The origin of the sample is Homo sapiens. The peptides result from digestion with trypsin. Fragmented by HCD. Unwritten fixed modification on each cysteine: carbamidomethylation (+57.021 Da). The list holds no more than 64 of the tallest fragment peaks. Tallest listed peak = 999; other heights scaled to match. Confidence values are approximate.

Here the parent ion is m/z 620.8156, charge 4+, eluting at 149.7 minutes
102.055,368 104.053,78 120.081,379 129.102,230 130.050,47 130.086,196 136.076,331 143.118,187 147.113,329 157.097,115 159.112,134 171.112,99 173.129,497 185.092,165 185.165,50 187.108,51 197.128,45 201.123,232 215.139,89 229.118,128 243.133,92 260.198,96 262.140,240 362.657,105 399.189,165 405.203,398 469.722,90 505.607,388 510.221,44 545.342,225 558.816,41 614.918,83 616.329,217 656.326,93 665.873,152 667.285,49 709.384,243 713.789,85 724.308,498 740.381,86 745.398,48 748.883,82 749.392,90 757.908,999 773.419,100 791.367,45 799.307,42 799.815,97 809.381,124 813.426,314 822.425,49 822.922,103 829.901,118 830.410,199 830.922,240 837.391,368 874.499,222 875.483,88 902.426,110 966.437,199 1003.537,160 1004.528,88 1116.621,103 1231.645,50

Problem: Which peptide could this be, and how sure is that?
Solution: FRM[Oxidation]ESGIEPSVDLETLDERIK (near certain)

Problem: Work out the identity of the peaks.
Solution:
imm(E) 102.055
imm(M) 104.053
imm(F) 120.081
y1-18 129.102
y1-17 130.086
GI-28 internal 143.118
y1 147.113
PS-28 internal 157.097
SV-28 internal 159.112
GI internal 171.112
PS internal 185.092
SV internal 187.108
TL-18 internal 197.128
DL-28 internal 201.123
TL internal 215.139
DL internal 229.118
IE internal 243.133
y2 260.198
b6^2 362.657
PSVD internal 399.189
y13^3 505.607
y4 545.342
y9^2 558.816
y10^2 616.329
y11^2 665.873
b5 667.285
y12^2 709.384
b6 724.308
y13-17^2 749.392
y13^2 757.908
y14-18^2 813.426
y14^2 822.425
b7 837.391
y7 874.499
b16-17^2 902.426
b8 966.437
y8 1003.537
y9 1116.621
y10 1231.645

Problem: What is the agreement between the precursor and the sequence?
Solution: Taking 620.8139 as the calculated m/z, the error equals +2.8 ppm.

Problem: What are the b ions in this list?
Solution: b5, b6, b7 and b8.

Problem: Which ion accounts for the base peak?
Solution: m/z 757.908: y13^2, the last 13 residues (PSVDLETLDERIK), charge 2+.

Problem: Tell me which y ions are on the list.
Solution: y1, y2, y4, y7, y8, y9, y10, y11, y12, y13 and y14.